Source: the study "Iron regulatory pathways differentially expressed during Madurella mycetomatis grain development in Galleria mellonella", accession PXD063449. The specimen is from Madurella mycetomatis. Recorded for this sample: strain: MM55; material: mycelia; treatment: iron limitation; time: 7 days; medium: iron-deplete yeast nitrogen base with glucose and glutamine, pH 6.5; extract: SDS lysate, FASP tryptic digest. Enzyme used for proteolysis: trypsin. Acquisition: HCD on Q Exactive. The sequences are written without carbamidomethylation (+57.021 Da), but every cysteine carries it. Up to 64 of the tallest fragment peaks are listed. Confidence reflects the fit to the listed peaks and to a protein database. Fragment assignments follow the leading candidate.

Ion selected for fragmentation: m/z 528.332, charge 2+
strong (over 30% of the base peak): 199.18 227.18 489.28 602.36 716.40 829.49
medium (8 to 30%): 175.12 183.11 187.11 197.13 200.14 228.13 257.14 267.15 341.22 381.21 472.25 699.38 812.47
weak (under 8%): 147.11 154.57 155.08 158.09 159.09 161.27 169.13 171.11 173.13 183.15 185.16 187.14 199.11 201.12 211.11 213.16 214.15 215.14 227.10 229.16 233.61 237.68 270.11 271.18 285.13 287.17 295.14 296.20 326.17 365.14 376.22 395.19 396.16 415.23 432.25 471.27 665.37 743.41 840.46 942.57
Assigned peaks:
- 175.12: y1
- 432.25: y4
- 489.28: y5
- 602.36: y6
- 716.40: y7
- 829.49: y8
- 942.57: y9
- 227.18: b2
- 158.09: y1-NH3
- 271.18: y2-NH3
- 415.23: y4-NH3
- 471.27: y5-H2O
- 472.25: y5-NH3
- 699.38: y7-NH3
- 812.47: y8-NH3
- 199.18: a2
- 171.11: internal LG
- 200.14: internal LN-CO
- 228.13: internal LN
- 341.22: internal ILN
Suggested sequence: LILNLGSGLR
Confidence in the match: confident
Modified residues: none | Bond coverage: 7 of 9 | From protein: Long-chain-fatty-acid--CoA ligase 1 (MMYC01_204857, A0A175W598) | Taxon: Madurella mycetomatis | Measured neutral mass: 1054.649 Da | Order not shown by the fragments: S7-L9